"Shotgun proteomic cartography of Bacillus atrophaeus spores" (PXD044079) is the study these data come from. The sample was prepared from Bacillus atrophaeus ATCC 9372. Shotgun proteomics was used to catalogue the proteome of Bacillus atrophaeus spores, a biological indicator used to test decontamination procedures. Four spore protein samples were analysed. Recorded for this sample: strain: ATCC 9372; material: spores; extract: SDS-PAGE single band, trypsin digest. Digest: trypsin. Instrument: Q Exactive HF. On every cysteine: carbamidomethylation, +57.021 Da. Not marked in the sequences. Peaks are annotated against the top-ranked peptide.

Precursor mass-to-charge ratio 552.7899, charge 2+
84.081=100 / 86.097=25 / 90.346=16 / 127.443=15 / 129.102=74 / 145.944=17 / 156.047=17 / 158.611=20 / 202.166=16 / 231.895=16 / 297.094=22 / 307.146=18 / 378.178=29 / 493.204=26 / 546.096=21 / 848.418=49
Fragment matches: 307.146 [y2], 378.178 [y3], 493.204 [y4], 848.418 [y7], 129.102 [y1-H2O], 84.081 [K-NH3 immonium], 86.097 [L/I immonium]
Possible sequences:
1. KQELIDACK (99%)
Mods: only the fixed ones; Theoretical neutral mass: 1103.5645 Da; Bond coverage: 4 of 8; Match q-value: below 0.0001; Protein's organism: Bacillus atrophaeus; Residues the ladder does not order: K1-Q2, E3-I5, C8-K9